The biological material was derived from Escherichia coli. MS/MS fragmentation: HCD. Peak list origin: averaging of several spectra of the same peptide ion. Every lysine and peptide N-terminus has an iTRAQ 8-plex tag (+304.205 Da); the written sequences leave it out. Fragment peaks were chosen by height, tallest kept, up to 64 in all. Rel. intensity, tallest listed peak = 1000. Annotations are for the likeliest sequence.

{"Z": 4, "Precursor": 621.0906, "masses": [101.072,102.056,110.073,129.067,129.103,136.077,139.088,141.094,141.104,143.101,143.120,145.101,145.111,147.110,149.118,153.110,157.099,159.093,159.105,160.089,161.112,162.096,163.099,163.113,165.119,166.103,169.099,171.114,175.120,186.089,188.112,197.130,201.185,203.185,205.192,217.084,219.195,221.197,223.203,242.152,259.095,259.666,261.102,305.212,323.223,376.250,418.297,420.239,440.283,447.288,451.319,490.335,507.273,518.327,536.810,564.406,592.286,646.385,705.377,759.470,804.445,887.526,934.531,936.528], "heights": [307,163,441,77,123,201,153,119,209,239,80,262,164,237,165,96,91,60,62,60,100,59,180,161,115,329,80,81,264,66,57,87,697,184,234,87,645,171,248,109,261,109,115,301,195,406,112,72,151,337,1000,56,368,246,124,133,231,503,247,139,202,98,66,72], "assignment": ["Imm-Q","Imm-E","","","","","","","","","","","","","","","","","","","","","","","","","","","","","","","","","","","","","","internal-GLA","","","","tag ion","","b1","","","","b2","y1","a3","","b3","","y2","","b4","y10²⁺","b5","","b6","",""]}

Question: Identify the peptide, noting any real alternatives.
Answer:
- AAAQLQQGLADTSDENLK, probability 99%

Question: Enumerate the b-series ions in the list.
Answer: b1, b2, b3, b4, b5 and b6.

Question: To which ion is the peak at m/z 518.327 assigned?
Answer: The peak at m/z 518.327 comes from b3, that is, the first 3 residues (AAA), charge 1+.

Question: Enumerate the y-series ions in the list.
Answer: y1, y2 and y10.

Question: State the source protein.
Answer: Ancillary SecYEG translocon subunit (yfgM, P76576), residues 107 to 124.